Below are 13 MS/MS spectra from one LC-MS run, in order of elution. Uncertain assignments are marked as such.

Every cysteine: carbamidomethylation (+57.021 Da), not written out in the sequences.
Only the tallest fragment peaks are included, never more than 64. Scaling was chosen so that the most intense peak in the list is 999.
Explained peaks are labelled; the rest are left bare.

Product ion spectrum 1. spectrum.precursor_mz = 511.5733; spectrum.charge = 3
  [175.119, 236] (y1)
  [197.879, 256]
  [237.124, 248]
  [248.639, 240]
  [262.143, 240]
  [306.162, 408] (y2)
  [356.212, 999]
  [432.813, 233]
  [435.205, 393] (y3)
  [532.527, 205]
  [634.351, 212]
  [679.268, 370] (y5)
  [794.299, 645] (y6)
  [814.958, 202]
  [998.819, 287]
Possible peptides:
#1 KDREPIDEDEMR, fairly high, 90%
Backbone bonds with an ion: 5 of 11; Measured neutral mass: 1531.698 Da; Residues the ladder does not order: K1-I6, E8-D9

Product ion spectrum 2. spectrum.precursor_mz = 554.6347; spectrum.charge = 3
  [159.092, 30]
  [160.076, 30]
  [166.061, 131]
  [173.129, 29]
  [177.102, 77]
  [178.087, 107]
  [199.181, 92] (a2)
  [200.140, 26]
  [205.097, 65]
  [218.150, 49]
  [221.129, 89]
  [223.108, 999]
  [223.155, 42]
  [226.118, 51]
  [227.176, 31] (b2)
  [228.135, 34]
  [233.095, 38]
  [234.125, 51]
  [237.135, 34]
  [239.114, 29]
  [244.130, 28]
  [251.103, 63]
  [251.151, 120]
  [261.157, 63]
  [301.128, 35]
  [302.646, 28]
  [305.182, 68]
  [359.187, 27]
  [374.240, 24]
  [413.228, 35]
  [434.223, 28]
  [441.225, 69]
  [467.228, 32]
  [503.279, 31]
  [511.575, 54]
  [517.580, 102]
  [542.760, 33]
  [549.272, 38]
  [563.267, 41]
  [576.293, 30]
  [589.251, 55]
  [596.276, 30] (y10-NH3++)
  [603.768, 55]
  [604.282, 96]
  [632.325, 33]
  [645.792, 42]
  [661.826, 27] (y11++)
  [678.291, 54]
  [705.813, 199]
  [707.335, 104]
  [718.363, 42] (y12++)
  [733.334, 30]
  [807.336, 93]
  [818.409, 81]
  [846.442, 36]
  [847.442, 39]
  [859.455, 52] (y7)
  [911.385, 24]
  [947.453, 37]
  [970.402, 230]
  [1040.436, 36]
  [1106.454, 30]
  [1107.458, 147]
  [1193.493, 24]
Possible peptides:
#1 IILNEGYNNEINKK, low, 60%
Measured neutral mass: 1660.882 Da
Probable second peptide in the scan: SYGFVHYEDEESAK/3 at m/z 554.24, with y2 218.15, b2 251.10, y3 305.18, y4 434.22, y5 563.27, y6 678.29, y7 807.34, y8 970.40, y9 1107.46

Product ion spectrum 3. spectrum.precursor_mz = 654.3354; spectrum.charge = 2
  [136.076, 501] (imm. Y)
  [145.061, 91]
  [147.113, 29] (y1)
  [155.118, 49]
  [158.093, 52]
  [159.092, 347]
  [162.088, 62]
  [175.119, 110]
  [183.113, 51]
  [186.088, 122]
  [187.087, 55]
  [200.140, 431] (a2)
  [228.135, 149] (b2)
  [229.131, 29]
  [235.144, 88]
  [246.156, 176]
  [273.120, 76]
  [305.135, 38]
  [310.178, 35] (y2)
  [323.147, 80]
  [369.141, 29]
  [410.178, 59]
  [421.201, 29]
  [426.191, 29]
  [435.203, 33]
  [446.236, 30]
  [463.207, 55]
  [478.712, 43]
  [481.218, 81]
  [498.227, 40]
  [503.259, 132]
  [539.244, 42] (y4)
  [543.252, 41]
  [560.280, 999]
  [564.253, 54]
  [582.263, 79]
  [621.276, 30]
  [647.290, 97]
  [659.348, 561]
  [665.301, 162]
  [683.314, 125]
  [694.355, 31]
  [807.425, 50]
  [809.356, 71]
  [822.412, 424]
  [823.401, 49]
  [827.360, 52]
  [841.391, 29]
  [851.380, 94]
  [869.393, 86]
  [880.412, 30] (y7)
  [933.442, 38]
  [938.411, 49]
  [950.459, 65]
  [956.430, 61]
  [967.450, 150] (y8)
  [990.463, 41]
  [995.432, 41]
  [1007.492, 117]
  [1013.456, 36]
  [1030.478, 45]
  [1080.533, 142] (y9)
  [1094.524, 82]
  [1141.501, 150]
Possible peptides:
#1 NIISNNINDYK, high, 99%
Backbone bonds with an ion: 6 of 10; Measured neutral mass: 1306.656 Da; Residues the ladder does not order: N1-I2, N5-I7, N8-D9
Probable second peptide in the scan: NAHSATTWSGQYVGGAEAR/3 at m/z 654.98, with y1 175.12, b2 186.09, y2 246.16, b3 323.15, b4 410.18, y4 446.24, b5 481.22, y5 503.26, y6 560.28, b6 582.26, y7 659.35, b7 683.31, y8 822.41, b8 869.39, b9 956.43, y10 1007.49, y11 1094.52, b11 1141.50

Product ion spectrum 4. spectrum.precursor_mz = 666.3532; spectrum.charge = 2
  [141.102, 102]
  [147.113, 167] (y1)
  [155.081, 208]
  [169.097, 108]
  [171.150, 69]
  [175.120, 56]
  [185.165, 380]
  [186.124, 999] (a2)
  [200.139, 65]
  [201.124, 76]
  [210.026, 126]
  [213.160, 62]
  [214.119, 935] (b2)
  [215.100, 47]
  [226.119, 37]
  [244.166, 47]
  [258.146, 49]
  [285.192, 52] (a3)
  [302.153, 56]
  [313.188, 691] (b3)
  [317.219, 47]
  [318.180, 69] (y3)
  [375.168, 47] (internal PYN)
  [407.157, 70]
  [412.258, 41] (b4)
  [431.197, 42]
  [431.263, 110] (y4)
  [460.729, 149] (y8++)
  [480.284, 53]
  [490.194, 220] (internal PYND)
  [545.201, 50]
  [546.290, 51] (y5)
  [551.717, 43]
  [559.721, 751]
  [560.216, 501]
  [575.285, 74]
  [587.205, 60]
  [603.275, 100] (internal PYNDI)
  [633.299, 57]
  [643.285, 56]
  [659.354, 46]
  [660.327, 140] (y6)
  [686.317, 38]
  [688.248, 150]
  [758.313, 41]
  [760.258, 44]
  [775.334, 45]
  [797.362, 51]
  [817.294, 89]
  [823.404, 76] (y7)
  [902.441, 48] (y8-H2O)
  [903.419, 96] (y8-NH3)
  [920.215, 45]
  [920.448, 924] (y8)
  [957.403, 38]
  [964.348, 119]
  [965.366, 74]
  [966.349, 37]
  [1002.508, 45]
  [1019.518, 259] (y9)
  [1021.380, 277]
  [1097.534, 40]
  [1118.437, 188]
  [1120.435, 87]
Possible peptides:
#1 NVVVPYNDIGNK, high, 99%
Backbone bonds with an ion: 9 of 11; Measured neutral mass: 1330.692 Da; Residues the ladder does not order: N1-V2, G10-N11
Probable second peptide in the scan: EHDYVNAQNIQFNYDK/3 at m/z 666.64, with b4 545.20, y5 686.32, b6 758.31, b8 957.40

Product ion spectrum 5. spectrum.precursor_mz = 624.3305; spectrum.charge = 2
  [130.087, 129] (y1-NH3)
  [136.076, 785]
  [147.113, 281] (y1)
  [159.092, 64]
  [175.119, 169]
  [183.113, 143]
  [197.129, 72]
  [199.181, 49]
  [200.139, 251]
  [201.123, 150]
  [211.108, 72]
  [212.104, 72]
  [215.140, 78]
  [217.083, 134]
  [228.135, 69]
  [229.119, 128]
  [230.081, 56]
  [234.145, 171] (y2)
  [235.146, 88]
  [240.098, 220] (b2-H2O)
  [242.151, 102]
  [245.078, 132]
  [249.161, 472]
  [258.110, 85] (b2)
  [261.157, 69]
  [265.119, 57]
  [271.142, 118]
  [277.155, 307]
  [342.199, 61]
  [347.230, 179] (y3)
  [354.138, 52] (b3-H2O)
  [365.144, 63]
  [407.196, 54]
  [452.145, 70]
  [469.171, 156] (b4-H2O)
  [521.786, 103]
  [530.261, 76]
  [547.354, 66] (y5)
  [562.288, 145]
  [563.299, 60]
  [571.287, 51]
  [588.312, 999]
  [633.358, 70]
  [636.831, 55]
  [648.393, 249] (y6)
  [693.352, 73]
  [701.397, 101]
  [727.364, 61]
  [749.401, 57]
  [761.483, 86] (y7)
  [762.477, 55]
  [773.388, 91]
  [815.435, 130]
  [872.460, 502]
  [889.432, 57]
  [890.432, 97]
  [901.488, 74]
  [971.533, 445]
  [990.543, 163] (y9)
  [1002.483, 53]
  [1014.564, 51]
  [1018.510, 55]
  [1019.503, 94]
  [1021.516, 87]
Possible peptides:
#1 EQNDITTVLSK, high, 99%
Backbone bonds with an ion: 7 of 10; Measured neutral mass: 1246.646 Da; Residues the ladder does not order: E1-Q2, N3-D4, T7-V8
Probable second peptide in the scan: LYVGNIPGSATR/2 at m/z 624.34, with y1 175.12, b2 277.16, y6 588.31, y7 701.40, y8 815.44, y9 872.46, y10 971.53

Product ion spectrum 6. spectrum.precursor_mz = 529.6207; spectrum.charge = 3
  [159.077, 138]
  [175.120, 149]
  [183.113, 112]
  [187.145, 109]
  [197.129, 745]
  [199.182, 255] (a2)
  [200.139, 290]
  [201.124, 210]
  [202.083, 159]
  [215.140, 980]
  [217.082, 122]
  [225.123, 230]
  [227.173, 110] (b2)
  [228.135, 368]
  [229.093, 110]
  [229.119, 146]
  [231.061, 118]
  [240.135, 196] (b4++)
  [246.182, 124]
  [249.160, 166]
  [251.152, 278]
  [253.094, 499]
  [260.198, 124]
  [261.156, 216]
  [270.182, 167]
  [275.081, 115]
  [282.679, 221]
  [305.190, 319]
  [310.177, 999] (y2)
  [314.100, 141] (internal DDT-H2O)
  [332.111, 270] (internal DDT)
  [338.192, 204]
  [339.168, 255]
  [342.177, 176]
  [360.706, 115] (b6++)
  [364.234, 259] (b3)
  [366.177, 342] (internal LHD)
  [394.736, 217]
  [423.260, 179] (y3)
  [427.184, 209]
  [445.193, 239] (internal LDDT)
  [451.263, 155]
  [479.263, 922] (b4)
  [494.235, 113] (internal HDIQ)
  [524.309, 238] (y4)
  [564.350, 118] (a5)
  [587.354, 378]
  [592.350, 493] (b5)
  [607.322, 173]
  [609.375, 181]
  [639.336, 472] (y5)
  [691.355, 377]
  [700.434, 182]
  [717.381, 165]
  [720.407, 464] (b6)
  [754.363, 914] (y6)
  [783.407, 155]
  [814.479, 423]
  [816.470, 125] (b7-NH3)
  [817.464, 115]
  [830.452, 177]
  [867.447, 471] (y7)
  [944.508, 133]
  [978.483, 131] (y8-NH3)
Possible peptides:
#1 ILHDIQLDDTIYK, high, 99%
Backbone bonds with an ion: 10 of 12; Measured neutral mass: 1585.840 Da; Residues the ladder does not order: Y12-K13

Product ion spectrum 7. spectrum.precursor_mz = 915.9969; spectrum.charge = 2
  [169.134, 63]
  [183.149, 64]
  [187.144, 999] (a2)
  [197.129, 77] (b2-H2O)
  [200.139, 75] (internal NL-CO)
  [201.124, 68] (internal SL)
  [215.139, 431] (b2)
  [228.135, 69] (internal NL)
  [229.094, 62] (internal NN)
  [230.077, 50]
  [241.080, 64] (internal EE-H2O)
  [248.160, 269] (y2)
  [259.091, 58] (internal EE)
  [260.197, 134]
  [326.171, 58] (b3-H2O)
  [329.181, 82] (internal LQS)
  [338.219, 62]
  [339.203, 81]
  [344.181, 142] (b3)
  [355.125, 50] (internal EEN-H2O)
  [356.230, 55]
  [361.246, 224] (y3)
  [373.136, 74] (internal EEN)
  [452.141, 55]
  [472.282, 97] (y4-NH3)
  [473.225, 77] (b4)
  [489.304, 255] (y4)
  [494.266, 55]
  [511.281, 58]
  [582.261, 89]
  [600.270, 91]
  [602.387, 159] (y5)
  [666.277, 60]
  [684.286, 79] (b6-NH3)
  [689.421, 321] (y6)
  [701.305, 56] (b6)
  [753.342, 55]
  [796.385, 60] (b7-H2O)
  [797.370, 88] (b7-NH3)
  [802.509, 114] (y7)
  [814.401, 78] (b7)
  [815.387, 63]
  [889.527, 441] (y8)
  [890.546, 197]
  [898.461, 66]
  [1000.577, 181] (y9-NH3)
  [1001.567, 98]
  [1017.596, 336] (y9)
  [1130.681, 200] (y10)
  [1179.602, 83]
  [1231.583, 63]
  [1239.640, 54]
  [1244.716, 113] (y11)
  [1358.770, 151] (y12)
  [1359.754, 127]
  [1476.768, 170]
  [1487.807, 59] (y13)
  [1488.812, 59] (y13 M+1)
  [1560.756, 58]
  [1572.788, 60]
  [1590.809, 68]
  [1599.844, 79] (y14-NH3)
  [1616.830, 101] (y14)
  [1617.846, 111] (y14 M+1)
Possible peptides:
#1 TIEENNLQSLSIQITK, high, 99%
Backbone bonds with an ion: 13 of 15; Measured neutral mass: 1829.979 Da; Residues the ladder does not order: T1-I2, T15-K16

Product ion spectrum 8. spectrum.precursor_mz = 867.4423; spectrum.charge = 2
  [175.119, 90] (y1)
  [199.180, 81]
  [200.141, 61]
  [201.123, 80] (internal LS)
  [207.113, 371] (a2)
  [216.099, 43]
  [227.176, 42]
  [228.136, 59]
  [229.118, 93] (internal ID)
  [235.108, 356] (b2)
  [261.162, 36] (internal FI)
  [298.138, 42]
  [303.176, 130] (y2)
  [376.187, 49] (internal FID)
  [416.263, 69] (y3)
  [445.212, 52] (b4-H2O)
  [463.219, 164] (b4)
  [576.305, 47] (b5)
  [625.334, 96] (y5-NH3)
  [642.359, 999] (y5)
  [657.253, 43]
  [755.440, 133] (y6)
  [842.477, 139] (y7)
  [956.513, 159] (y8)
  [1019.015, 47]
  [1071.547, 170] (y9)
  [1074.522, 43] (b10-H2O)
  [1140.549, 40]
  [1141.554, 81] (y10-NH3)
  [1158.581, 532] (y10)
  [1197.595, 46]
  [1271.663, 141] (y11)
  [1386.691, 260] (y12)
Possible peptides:
#1 SFIDLSDNSIPEIQR, high, 99%
Backbone bonds with an ion: 12 of 14; Measured neutral mass: 1732.870 Da; Residues the ladder does not order: S1-F2, P11-E12

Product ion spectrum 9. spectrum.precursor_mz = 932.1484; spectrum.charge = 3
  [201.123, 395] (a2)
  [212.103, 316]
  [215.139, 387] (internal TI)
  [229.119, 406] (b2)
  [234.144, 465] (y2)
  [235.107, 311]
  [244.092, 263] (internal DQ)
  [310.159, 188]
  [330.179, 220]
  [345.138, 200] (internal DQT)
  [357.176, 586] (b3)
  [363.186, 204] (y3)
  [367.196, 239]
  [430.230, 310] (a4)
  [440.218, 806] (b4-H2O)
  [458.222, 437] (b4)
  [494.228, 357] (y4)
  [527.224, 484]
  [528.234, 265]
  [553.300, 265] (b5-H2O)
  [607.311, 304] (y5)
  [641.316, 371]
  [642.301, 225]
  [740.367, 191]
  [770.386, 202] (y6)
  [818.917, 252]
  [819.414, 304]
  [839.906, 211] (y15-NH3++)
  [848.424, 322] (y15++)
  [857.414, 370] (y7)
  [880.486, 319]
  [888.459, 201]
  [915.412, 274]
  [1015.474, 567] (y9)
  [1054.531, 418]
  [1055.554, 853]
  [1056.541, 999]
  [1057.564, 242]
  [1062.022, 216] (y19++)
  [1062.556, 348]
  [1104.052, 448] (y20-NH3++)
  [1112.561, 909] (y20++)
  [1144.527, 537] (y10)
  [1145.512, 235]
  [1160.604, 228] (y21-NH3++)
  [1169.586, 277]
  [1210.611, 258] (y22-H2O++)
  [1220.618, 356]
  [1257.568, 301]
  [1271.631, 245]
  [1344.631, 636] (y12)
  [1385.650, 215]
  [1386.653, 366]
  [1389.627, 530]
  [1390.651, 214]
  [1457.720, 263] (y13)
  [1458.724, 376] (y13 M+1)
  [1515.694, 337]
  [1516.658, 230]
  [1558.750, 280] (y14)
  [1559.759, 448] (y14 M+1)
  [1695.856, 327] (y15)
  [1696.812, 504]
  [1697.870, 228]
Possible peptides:
#1 LDQTITSIQVHTLSIEGTSYLMESK, high, 99%
Backbone bonds with an ion: 17 of 24; Measured neutral mass: 2793.423 Da; Residues the ladder does not order: L1-D2, S7-V10, S14-I15, G17-T18, S24-K25

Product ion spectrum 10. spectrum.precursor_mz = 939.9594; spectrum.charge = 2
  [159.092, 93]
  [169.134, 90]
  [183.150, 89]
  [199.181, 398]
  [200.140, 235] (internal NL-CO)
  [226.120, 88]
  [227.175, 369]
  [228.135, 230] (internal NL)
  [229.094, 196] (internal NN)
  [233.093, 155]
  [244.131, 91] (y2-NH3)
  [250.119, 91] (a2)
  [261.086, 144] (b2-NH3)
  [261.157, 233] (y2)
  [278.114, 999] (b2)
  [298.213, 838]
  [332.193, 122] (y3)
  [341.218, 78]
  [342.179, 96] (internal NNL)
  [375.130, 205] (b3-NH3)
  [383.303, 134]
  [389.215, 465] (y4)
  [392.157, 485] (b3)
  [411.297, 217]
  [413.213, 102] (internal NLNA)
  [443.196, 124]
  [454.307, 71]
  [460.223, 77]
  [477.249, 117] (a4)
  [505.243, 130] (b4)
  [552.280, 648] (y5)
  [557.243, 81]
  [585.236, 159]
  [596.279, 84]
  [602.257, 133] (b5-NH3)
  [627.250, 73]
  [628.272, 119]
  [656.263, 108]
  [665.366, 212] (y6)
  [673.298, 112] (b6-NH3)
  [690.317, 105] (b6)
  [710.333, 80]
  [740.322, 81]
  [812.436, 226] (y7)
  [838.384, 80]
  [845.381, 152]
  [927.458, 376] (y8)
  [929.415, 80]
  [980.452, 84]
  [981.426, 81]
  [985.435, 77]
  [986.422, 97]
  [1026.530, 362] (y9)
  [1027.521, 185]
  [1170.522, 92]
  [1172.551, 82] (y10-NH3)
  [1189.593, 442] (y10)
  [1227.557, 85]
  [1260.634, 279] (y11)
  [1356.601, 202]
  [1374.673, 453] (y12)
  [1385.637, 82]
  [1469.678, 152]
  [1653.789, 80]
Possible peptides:
#1 YNNLNAYVDFIYGANK, high, 99%
Backbone bonds with an ion: 13 of 15; Measured neutral mass: 1877.904 Da; Residues the ladder does not order: Y1-N2, N15-K16

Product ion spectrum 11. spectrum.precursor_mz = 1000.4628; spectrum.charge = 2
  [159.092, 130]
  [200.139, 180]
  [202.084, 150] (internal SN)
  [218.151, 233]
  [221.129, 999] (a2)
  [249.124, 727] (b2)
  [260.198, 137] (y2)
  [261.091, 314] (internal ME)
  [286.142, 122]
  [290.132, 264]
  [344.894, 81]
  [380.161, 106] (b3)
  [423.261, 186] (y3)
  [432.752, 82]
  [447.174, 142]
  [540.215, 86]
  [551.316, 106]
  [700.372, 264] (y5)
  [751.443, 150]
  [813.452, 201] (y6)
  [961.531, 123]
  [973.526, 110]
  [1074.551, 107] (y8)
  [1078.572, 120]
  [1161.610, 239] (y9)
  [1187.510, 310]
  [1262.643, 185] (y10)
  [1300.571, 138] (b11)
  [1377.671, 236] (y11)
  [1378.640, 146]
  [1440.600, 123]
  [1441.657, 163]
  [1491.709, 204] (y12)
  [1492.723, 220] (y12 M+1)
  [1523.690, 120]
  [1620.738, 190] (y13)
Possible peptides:
#1 TFMENDTSNFLNYYLK, high, 99%
Backbone bonds with an ion: 11 of 15; Measured neutral mass: 1998.911 Da; Residues the ladder does not order: T1-F2, N9-F10, N12-Y13, L15-K16

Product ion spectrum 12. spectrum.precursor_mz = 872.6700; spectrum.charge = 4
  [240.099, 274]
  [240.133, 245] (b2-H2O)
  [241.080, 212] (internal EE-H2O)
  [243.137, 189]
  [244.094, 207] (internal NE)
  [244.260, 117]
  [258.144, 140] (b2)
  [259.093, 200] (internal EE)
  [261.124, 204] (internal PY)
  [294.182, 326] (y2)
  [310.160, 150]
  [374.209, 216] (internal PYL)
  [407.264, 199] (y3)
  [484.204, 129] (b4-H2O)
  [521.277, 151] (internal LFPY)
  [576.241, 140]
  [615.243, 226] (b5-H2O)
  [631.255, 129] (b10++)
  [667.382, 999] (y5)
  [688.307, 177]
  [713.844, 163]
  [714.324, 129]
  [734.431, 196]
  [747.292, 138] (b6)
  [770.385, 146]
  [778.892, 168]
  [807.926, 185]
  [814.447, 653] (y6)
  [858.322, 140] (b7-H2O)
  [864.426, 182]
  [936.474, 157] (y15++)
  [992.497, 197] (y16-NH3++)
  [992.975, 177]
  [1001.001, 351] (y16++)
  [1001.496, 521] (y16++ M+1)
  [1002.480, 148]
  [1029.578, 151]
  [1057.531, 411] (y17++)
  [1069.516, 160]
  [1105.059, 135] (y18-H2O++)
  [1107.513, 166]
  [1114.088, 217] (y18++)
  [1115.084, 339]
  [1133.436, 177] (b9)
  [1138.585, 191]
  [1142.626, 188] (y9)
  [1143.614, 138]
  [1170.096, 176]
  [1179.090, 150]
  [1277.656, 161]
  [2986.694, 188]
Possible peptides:
#1 EKEDMNEQEQLLEEEEVDKNTLFPYLFK, fairly high, 90%
Backbone bonds with an ion: 12 of 27; Measured neutral mass: 3486.651 Da; Residues the ladder does not order: E1-K2, E3-N6, E7-E9, E14-K19, N20-L22, P24-Y25, F27-K28

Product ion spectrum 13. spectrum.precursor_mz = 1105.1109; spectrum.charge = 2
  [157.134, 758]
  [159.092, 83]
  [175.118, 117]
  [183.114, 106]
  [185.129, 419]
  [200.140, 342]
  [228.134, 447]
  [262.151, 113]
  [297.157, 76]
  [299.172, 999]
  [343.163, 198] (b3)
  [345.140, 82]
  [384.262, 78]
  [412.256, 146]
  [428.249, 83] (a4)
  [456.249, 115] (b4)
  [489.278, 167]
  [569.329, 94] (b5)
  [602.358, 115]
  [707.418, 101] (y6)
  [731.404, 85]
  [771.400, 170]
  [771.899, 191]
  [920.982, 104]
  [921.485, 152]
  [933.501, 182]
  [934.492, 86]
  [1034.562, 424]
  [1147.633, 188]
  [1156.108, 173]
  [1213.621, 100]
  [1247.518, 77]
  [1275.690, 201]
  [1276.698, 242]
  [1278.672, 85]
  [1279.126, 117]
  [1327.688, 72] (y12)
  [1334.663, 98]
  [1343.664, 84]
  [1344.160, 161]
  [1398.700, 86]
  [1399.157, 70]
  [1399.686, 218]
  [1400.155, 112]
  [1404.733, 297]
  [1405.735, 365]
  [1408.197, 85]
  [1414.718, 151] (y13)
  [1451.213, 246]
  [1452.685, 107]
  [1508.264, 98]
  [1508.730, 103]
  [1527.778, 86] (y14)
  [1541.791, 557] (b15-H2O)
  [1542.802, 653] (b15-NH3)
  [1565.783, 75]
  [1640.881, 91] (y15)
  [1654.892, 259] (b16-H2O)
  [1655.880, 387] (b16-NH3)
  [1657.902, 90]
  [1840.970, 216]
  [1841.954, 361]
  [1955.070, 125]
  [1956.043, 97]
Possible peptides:
#1 LDNLILLSSYDGVVGLLNYK, fairly high, 90%
Backbone bonds with an ion: 7 of 19; Measured neutral mass: 2208.207 Da; Residues the ladder does not order: L1-N3, S9-V14, G15-K20
Probable second peptide in the scan: AINLSQEMDNELLWLHEQITTTEINISR/3 at m/z 1104.56, with y1 175.12, b2 185.13, y2 262.15, b3 299.17, b4 412.26, y4 489.28, y5 602.36, y6 731.40, y8 933.50, y10 1147.63, y11 1275.69, y12 1404.73

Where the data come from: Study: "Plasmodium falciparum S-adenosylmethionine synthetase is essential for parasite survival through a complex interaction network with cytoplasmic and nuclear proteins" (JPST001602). Recorded for this sample: organism: Plasmodium falciparum; strain: NF54; extract: streptavidin pull-down of biotinylated proteins; method: nanoLC-MS/MS Orbitrap Exploris 480 DDA positive mode. Digestion of the proteins employed trypsin. Fragmented by HCD.